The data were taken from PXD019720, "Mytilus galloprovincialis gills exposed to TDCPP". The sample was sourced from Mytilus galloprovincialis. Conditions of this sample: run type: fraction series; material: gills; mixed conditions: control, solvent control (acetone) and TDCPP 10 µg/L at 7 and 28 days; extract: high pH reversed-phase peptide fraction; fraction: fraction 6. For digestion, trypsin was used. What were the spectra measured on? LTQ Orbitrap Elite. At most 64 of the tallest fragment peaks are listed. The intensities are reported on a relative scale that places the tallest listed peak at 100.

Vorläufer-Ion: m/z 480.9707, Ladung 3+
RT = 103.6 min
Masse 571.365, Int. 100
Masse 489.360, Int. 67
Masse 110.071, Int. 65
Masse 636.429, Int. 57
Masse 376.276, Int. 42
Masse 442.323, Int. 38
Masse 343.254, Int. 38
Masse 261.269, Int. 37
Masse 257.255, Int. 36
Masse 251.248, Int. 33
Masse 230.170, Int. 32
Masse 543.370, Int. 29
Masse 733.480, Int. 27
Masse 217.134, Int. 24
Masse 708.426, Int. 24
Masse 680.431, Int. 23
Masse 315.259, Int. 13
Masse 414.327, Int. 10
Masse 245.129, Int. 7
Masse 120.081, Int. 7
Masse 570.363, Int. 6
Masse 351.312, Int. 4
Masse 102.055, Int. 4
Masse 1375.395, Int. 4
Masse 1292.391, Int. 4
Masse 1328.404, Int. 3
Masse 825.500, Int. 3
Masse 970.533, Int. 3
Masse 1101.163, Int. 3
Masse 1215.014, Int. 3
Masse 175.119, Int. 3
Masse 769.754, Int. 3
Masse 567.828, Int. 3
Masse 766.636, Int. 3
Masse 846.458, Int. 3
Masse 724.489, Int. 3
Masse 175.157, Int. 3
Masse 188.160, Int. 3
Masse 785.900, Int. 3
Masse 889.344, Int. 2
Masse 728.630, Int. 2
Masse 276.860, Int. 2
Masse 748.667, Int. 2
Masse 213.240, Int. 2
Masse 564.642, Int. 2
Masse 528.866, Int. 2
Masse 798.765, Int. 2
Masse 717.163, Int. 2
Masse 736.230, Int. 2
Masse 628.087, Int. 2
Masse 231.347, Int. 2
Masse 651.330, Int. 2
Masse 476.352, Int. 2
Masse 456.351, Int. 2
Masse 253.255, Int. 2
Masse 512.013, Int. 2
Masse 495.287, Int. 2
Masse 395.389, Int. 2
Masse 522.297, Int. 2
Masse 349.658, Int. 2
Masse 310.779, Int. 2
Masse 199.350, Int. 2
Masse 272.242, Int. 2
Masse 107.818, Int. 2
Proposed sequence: [+229.1629]-LVEHPFIK[+229.1629]
Conf.: 0.99
Mods: a TMT 6/10/11-plex tag on the N-terminus and a TMT 6/10/11-plex tag on K8
Intensity explained: 74%
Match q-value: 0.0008
From protein: mitogen-activated protein kinase kinase (MGAL_10B032708, A0A0C5PTA2)
Protein positions: 342-349
Taxon: Mytilus galloprovincialis
Matched peaks: immonium E at 102.055 | immonium H at 110.071 | immonium F at 120.081 | internal-PF-CO at 217.134 | tag ion at 230.170 | internal-PF at 245.129 | a1 at 315.259 | b1 at 343.254 | y1 at 376.276 | a2 at 414.327 | b2 at 442.323 | y2 at 489.360 | a3 at 543.370 | b3 at 571.365 | y3 at 636.429 | a4 at 680.431 | b4 at 708.426 | y4 at 733.480